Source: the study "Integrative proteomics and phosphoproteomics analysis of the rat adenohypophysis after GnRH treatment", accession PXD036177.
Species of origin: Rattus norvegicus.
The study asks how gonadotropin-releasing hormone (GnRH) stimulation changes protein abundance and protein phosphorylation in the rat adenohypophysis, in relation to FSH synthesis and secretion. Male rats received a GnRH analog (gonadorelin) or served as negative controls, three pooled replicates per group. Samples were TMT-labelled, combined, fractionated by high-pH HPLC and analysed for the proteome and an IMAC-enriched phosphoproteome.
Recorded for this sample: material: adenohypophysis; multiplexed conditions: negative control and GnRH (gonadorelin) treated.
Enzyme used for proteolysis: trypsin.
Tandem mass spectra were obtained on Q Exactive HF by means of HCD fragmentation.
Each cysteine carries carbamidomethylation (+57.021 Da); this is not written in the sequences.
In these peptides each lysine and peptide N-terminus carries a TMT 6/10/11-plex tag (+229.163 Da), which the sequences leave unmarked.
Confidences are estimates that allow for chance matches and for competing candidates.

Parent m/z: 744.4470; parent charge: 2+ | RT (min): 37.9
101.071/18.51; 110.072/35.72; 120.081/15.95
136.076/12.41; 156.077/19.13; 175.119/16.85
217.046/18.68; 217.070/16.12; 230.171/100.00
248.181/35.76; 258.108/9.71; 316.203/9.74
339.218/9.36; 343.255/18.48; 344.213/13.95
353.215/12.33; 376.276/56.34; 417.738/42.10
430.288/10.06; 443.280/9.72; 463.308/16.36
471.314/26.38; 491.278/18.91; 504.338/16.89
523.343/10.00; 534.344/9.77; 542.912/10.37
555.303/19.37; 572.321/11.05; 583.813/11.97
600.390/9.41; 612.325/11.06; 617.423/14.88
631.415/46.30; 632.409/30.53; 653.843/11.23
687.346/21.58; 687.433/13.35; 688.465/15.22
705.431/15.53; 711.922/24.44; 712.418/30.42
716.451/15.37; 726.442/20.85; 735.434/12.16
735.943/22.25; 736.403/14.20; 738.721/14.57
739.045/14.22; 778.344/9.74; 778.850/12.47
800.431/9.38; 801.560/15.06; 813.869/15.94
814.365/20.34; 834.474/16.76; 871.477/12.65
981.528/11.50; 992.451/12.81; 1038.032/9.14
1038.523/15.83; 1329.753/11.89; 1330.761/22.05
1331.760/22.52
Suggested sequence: NVEDIALQK (secure)
Molecular formula: C60[13C]8H116N14[15N]2O20
Calculated monoisotopic mass: 1486.8761 Da
Share of listed intensity explained: 30%
Cleavages seen: 8 of 8
Protein's organism: Rattus norvegicus
Fragment ions:
230.171	cleaved tag
376.276	y1
735.943	precursor-NH3++
687.346	b4
555.303	b3-NH3
101.071	imm(Q)
504.338	y2
688.465	y4
617.423	y3
344.213	b1
871.477	b6
735.434	precursor-H2O++
572.321	b3
443.280	b2
600.390	y3-NH3
800.431	b5